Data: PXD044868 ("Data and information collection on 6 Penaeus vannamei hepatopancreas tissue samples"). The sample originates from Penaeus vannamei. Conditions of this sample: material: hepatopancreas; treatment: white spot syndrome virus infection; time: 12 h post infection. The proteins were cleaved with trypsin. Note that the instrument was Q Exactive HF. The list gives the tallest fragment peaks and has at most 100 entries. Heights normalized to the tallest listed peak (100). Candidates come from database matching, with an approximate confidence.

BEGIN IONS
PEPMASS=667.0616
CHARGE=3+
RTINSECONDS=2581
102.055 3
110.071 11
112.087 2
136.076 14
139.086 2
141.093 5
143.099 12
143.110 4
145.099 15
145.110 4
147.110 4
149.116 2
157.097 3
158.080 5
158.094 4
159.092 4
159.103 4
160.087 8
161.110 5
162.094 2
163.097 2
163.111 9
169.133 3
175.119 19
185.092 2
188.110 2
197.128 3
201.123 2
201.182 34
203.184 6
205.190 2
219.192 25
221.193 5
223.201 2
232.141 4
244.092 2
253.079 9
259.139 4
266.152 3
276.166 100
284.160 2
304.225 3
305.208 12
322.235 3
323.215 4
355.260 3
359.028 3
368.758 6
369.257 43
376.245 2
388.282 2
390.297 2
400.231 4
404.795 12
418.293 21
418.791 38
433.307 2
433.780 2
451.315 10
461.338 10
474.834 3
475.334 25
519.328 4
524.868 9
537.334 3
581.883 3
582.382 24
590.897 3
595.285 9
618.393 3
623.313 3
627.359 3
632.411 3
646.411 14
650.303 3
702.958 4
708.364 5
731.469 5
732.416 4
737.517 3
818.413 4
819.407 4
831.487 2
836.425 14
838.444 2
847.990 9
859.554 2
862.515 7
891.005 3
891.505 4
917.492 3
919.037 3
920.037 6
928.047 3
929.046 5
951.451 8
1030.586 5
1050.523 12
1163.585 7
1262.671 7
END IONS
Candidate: (itraq8)-K(itraq8)VIVDQLGFDTR [secure, 99%]
Modified residues: an iTRAQ 8-plex tag on the N-terminus and an iTRAQ 8-plex tag on K1 | Formula: C76[13C]14H151N23[15N]2O25 | Error: -4.7 ppm | Matched intensity: 48% | Backbone bonds with an ion: 10 of 11 | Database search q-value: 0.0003 | Precursor neutral mass: 1998.163 Da | Residues whose order the peaks leave open: F9-D10
Ions assigned:
276.166	y2
369.257	b1^2+
418.791	b2^2+
475.334	b3^2+
582.382	b5^2+
175.119	y1
836.425	y7
646.411	b6^2+
1050.523	y9
524.868	b4^2+
595.285	y5
951.451	y8
1163.585	y10
862.515	b10^2+
1262.671	y11
708.364	y6
731.469	b8^2+
158.094	y1-NH3
819.407	y7-NH3
259.139	y2-NH3
702.958	b7^2+
818.413	y7-H2O
737.517	b1
112.087	immonium R-NH3
244.092	int DQ